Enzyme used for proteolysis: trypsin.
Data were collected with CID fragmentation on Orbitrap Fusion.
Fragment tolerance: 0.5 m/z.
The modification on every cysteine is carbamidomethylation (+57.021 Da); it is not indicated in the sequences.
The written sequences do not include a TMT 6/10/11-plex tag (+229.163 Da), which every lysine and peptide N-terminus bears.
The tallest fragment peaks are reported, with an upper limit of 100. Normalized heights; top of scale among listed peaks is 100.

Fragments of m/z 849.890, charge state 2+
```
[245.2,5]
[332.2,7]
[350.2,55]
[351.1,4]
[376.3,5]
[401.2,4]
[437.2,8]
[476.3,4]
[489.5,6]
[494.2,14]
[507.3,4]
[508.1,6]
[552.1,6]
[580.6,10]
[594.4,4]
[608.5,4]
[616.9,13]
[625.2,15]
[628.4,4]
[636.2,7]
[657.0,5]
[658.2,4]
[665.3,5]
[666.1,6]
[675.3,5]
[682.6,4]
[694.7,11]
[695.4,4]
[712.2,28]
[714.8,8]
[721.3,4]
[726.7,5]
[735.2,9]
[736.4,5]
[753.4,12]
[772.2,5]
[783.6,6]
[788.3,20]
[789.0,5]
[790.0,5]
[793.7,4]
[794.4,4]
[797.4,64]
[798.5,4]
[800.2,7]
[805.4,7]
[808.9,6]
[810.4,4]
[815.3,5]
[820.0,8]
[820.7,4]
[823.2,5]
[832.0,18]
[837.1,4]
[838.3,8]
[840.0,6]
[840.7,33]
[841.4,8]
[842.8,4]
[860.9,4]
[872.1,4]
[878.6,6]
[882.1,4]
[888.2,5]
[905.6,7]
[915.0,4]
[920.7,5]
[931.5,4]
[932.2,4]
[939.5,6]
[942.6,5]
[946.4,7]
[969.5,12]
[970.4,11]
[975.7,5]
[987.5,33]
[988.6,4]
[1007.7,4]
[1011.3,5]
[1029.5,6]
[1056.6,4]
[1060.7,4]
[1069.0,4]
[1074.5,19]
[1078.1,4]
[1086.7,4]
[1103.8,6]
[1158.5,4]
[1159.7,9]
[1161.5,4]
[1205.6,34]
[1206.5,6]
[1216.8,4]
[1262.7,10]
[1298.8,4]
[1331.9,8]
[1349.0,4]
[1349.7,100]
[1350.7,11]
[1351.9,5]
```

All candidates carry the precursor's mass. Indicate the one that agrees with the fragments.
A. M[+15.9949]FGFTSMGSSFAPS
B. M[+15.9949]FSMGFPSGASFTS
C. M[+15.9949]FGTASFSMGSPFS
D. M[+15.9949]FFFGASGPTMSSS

Chosen: C (M[+15.9949]FGTASFSMGSPFS). The counts of b and y ions that match are 2 for A, 2 for B, 14 for C and 3 for D.

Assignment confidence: 99%
Peak identities: 332.2 y3-H2O, 350.2 y3, 351.1 y3 iso1, 437.2 y4, 476.3 y5-H2O, 494.2 y5, 625.2 y6, 712.2 y7, 735.2 b5-H2O, 736.4 b5-H2O iso1, 753.4 b5, 840.7 precursor-H2O 2+, 946.4 y9, 969.5 b7-H2O, 987.5 b7, 988.6 b7 iso1, 1056.6 b8-H2O, 1074.5 b8, 1205.6 b9, 1206.5 b9 iso1, 1262.7 b10, 1349.7 b11, 1350.7 b11 iso1